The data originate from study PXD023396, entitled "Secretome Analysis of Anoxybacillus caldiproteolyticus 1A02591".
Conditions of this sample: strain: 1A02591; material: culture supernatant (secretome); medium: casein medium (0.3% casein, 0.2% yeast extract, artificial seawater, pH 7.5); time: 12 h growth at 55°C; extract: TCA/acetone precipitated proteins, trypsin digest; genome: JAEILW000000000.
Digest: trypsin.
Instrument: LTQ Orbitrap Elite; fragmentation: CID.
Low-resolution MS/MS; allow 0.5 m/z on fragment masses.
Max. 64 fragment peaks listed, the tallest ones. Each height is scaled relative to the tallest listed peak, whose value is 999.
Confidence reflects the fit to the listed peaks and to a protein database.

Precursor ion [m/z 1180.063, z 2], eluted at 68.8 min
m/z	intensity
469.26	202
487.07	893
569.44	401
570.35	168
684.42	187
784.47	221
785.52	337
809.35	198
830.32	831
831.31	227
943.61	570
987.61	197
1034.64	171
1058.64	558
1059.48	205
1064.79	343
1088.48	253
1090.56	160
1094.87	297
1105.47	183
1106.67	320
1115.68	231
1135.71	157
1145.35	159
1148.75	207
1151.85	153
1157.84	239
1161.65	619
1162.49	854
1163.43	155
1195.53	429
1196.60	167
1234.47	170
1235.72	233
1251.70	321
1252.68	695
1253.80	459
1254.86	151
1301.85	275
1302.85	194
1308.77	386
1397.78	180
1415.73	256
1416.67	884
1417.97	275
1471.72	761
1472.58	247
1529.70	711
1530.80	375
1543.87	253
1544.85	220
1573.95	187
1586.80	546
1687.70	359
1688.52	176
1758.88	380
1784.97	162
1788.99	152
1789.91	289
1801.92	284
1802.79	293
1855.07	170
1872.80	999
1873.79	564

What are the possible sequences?
GNLTTANTDYLHDIGTANPQDK
Conf.: 99%

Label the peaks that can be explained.
469.26 (b5-H2O or y4-H2O), 487.07 (y4 or b5), 830.32 (y8), 831.31 (y8 13C), 943.61 (y9), 987.61 (y18^2+), 1058.64 (y10), 1059.48 (y10 13C), 1094.87 (y20^2+), 1151.85 (y21^2+), 1195.53 (y11), 1196.60 (y11 13C), 1308.77 (y12), 1416.67 (b13), 1471.72 (y13), 1472.58 (y13 13C), 1529.70 (b14), 1530.80 (b14 13C), 1586.80 (y14), 1687.70 (y15), 1688.52 (y15 13C), 1758.88 (b17), 1801.92 (y16), 1802.79 (y16 13C), 1872.80 (y17), 1873.79 (y17 13C)

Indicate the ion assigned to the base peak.
It is y17 at m/z 1872.80: the last 17 residues (ANTDYLHDIGTANPQDK), charge 1+.

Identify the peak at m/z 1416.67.
The peak at m/z 1416.67 is the ion b13, which here means the first 13 residues (GNLTTANTDYLHD), charge 1+.